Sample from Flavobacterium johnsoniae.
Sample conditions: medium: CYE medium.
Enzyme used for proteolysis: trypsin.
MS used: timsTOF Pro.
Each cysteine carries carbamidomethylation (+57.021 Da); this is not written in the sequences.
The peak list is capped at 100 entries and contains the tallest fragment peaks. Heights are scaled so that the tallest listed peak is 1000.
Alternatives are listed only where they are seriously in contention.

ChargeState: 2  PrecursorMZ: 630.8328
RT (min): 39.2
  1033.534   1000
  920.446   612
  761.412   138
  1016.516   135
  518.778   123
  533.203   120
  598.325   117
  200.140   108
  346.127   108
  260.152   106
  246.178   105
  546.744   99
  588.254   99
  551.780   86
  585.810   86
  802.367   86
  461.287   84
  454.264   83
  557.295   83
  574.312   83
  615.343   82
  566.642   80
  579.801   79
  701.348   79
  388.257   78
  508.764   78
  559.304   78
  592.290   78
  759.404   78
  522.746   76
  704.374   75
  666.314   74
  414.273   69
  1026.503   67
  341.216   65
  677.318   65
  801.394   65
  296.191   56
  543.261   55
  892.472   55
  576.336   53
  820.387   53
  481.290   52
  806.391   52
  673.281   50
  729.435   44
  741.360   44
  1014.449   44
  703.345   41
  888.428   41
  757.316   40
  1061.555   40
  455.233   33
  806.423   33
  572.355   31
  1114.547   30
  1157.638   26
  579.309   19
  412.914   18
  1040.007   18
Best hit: NILTDENKWK
Est. probability: 0.98
Runners-up: nothing close
Mods: none; Molecular formula: C56H89N15O18; Theoretical neutral mass: 1259.6510 Da; Matched intensity: 45%; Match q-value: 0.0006; Order not shown by the fragments: N1-I2, T4-D5, E6-N7, K8-W9
Fragment assignments:
ion	m/z
y3	461.29
y5	704.37
y7	920.45
y8	1033.53
b3	341.22
b5	557.30
b9	1114.55
y6-H2O	801.39
y6-NH3	802.37
y8-NH3	1016.52
y8-NH3 2+	508.76
a2	200.14
internal TDE	346.13